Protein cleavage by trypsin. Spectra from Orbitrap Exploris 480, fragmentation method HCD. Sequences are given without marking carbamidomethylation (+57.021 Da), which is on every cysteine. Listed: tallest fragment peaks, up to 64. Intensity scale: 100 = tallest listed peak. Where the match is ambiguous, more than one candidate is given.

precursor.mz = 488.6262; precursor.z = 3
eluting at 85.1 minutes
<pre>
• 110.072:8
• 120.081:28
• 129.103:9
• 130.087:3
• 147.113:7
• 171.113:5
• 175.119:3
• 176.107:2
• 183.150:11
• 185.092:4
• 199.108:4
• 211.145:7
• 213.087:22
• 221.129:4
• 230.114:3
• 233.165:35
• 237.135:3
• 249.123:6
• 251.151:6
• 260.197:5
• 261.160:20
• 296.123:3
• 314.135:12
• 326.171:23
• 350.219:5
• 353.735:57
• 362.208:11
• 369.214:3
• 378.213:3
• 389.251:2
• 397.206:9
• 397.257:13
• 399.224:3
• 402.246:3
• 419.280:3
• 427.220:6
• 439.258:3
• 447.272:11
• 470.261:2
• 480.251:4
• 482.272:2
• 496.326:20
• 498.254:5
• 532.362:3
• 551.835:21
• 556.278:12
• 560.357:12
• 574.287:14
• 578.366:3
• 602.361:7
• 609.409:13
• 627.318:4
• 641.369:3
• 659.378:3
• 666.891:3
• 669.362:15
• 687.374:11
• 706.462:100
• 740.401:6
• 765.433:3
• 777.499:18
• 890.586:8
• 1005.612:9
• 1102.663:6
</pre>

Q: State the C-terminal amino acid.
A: It is lysine (K).

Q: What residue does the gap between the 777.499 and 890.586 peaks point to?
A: The distance between the peaks is 113.087, which fits the residue mass of leucine or isoleucine (L/I), 113.084.

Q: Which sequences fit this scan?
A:
  IFTPDLAPIVHLK (confidence 99%)

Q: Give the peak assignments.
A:
147.113 y1
260.197 y2
397.257 y3
496.326 y4
609.409 y5
706.462 y6
353.735 y6++
777.499 y7
389.251 y7++
890.586 y8
1005.612 y9
1102.663 y10
551.835 y10++
602.361 y11++
261.160 b2
362.208 b3
574.287 b5
687.374 b6
659.378 b12++
129.103 y1-H2O
130.087 y1-NH3
666.891 y12-H2O++
556.278 b5-H2O
669.362 b6-H2O
740.401 b7-H2O
233.165 a2
171.113 internal-TP-CO
183.150 internal-PI-CO
185.092 internal-PD-CO
199.108 internal-TP
211.145 internal-PI
213.087 internal-PD
221.129 internal-FT-CO
237.135 internal-VH
249.123 internal-FT
251.151 internal-HL
296.123 internal-TPD-H2O
314.135 internal-TPD
326.171 internal-PDL
350.219 internal-IVH
397.206 internal-PDLA
427.220 internal-TPDL
447.272 internal-PIVH
560.357 internal-PIVHL
110.072 H immonium
120.081 F immonium

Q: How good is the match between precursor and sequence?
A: Expected m/z 488.6255; deviation +1.4 ppm.

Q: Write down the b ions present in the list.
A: b2, b3, b5, b6 and b12.

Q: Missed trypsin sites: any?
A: No, none.